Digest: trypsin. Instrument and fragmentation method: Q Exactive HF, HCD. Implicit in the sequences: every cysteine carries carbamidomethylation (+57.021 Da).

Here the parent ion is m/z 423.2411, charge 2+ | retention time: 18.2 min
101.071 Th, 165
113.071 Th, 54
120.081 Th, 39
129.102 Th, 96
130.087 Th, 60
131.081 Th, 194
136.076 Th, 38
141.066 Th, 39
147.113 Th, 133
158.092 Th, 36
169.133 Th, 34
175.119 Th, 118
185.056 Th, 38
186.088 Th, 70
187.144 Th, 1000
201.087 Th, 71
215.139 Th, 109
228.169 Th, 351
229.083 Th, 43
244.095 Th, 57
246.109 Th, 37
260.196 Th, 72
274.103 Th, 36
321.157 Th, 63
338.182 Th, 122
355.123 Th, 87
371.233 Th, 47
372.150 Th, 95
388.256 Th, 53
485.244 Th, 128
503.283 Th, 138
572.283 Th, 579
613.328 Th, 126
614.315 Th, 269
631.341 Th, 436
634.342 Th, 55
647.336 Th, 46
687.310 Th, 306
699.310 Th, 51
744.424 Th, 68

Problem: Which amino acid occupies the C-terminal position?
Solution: K, that is, lysine.

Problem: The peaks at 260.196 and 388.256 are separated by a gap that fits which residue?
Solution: The interval measures 128.060 and matches glutamine (Q), residue mass 128.059.

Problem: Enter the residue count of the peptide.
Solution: 7 residues in total.

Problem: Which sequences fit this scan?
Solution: TLQDQLK
Confidence in the match: 99%

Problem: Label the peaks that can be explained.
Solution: 101.071 immonium Q; 129.102 y1-H2O; 130.087 y1-NH3; 147.113 y1; 187.144 a2; 215.139 b2; 244.095 int QD; 260.196 y2; 371.233 y3-NH3; 372.150 int QDQ; 388.256 y3; 503.283 y4; 613.328 y5-H2O; 614.315 y5-NH3; 631.341 y5; 744.424 y6

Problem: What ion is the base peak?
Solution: mz=187.144; ion=a2; description=the first 2 residues (TL), charge 1+, minus CO

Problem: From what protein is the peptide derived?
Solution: Golgi membrane protein 1 (GOLM1, A0A9L0R3F3), residues 119 to 125.

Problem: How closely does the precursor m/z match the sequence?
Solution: Theoretical m/z 423.2400; mass error +2.6 ppm.